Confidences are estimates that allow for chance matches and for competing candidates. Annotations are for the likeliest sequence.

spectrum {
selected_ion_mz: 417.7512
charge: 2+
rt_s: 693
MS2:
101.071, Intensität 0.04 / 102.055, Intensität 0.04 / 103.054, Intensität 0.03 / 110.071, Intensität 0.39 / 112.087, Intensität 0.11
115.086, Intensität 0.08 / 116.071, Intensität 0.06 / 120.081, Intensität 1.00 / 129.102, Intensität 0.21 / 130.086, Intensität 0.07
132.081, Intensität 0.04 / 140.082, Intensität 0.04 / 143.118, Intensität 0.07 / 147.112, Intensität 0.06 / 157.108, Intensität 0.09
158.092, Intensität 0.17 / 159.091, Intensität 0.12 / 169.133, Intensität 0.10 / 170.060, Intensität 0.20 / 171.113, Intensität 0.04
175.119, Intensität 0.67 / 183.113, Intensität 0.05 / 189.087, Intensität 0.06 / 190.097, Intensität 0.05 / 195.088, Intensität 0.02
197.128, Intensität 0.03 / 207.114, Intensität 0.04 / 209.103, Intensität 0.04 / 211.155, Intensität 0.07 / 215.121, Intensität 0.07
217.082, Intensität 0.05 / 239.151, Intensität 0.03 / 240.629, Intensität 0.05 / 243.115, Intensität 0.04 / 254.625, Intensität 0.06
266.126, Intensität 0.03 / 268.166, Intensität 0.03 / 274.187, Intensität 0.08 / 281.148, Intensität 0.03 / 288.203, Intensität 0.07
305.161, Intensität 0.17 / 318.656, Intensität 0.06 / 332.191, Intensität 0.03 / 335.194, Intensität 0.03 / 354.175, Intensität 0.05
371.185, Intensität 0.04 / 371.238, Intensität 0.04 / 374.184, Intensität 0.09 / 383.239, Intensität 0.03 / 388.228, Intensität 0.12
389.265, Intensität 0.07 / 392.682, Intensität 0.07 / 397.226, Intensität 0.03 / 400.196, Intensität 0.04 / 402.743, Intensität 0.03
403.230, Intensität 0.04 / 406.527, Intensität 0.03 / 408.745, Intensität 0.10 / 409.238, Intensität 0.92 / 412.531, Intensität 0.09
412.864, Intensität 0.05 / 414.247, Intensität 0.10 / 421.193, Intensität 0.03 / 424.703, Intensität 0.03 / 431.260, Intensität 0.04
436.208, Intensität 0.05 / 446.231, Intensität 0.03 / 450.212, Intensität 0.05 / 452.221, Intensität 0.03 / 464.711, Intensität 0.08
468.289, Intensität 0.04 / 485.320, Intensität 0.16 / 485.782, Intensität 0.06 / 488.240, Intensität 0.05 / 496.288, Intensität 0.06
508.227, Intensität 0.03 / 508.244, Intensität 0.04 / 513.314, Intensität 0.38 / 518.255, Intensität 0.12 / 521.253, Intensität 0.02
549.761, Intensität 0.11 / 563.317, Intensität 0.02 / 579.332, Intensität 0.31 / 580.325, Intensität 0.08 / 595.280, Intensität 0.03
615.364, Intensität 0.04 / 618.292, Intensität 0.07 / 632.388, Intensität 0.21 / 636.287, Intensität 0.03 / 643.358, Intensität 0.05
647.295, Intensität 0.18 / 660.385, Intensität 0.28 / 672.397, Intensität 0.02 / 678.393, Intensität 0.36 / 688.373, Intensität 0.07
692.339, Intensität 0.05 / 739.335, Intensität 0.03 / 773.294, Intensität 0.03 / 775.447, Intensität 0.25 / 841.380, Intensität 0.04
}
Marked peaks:
* 175.119 = y1
* 579.332 = y5
* 678.393 = y6
* 414.247 = b4
* 513.314 = b5
* 660.385 = b6
* 157.108 = y1-18
* 158.092 = y1-17
* 305.161 = y2-17
* 239.151 = b2-17
* 397.226 = b4-17
* 496.288 = b5-17
* 643.358 = b6-17
* 485.320 = a5
* 632.388 = a6
* 408.745 = precursor-18^2+
* 409.238 = precursor-17^2+
* 143.118 = internal VA-28
* 171.113 = internal VA
* 112.087 = Imm-R-17
* 120.081 = Imm-F
Best candidate: RVASVFR (very high, 99%)
Modifications: none; Molecular formula: C37H63N13O9; Explained intensity: 52%; Bonds covered: 5 of 6; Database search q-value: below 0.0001; Protein match: Phosphate acetyltransferase (Amuc_1428, B2UKX7); Position in protein: 139-145; Organism: Akkermansia muciniphila; Observed mass: 833.488 Da; Residues whose order the peaks leave open: A3-S4

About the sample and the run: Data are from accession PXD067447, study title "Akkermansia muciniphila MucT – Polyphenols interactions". In terms of species, the sample is from Akkermansia muciniphila ATCC BAA-835. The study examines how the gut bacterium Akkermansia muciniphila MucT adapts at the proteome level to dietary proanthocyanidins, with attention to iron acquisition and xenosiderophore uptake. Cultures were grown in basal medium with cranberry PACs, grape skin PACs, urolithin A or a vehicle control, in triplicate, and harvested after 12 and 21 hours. Conditions of this sample: strain: MucT (ATCC BAA-835); material: cells; medium: basal medium; treatment: vehicle control; time: 12 h. The digest was prepared with trypsin. Spectra were recorded on Orbitrap Exploris 480 using HCD fragmentation.